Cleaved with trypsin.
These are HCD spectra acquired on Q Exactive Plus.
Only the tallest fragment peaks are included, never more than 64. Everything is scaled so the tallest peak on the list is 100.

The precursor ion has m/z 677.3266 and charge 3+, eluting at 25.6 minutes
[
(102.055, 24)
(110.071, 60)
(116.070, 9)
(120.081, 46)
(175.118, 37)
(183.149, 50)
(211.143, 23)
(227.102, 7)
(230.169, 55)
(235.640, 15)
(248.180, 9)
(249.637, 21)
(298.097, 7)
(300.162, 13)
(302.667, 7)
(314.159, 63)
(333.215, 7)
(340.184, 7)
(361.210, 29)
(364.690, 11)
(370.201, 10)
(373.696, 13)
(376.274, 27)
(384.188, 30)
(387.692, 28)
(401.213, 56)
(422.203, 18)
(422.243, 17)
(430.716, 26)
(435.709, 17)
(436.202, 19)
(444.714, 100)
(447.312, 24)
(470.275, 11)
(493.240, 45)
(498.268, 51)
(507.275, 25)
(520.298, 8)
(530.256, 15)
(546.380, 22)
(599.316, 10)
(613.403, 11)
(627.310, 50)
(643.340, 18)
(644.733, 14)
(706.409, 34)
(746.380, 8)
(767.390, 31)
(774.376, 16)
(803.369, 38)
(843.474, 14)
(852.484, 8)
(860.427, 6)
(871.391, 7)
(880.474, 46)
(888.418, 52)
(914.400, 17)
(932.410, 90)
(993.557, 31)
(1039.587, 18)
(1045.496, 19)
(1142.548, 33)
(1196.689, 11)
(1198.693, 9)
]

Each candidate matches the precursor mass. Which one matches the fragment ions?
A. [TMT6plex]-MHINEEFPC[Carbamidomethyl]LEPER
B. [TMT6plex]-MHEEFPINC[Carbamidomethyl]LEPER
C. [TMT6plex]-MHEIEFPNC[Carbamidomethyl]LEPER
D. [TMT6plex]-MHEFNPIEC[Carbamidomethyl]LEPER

Result: D, [TMT6plex]-MHEFNPIEC[Carbamidomethyl]LEPER. The number of matched b and y ions is 8 for A, 10 for B, 10 for C and 18 for D.

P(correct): 99%
Ions assigned:
102.06,imm E
110.07,imm H
120.08,imm F
175.12,y1
183.15,internal-PI-CO
211.14,internal-PI
227.10,internal-EP
230.17,tag ion
249.64,b2^2
314.16,b3^2
333.22,a1
340.18,internal-PIE
361.21,b1
384.19,y3-NH3
387.69,b4^2
401.21,y3
435.71,b5-H2O^2
436.20,b5-NH3^2
444.71,b5^2
470.28,a2
493.24,b6^2
498.27,b2
530.26,y4
599.32,a3
627.31,b3
643.34,y5
746.38,a4
774.38,b4
803.37,y6
860.43,a5
871.39,b5-NH3
888.42,b5
914.40,y7-H2O
932.41,y7
1045.50,y8
1142.55,y9
Probably mixed in: [TMT6plex]-YNPYLIPVHC[Carbamidomethyl]VAK[TMT6plex], 3+, precursor 678.05. Ions: y1 376.27, y2 447.31, b2 507.28, y3 546.38, y4 706.41, b4 767.39, b5 880.47, b6 993.56, y7 1039.59